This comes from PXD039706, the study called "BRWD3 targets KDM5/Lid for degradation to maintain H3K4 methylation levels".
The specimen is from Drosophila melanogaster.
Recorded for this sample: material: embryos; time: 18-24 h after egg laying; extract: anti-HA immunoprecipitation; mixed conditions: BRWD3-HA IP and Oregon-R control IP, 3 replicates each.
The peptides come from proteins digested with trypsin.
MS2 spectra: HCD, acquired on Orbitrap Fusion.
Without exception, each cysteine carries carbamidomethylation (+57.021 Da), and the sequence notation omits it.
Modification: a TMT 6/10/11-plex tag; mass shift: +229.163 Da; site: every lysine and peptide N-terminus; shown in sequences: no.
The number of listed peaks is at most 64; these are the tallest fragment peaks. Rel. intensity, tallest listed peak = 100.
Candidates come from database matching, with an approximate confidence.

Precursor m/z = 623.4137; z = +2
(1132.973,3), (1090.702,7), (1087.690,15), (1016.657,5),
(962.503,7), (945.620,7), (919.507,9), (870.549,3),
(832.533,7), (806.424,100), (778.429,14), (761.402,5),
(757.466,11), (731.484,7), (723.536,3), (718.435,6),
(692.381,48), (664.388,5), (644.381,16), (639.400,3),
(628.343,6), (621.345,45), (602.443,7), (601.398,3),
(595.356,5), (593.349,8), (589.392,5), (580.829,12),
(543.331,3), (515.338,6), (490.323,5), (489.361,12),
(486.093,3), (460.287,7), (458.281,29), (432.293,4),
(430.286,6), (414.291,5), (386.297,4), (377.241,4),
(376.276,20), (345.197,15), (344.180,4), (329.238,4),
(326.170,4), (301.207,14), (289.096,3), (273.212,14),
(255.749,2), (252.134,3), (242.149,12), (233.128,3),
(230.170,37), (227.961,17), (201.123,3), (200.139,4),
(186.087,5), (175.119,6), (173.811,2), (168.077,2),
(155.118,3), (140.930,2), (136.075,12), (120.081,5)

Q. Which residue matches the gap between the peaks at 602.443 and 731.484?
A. The gap amounts to 129.041; the matching residue is glutamate (E) at residue mass 129.043.

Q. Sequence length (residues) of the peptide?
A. Residue count: 7.

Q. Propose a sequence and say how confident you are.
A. ALTEILK (99%)

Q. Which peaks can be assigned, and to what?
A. 230.170 = tag ion; 273.212 = a1; 301.207 = b1; 326.170 = int LTE-H2O; 344.180 = int LTE; 376.276 = y1; 386.297 = a2; 414.291 = b2; 489.361 = y2; 515.338 = b3; 602.443 = y3; 644.381 = b4; 731.484 = y4; 757.466 = b5; 832.533 = y5; 870.549 = b6; 945.620 = y6

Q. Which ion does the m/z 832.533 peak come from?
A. m/z 832.533 is y5: the last 5 residues (TEILK), charge 1+.

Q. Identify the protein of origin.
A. UDP-glucuronosyltransferase (Ugt36E1, Q9VJ45), residues 120 to 126.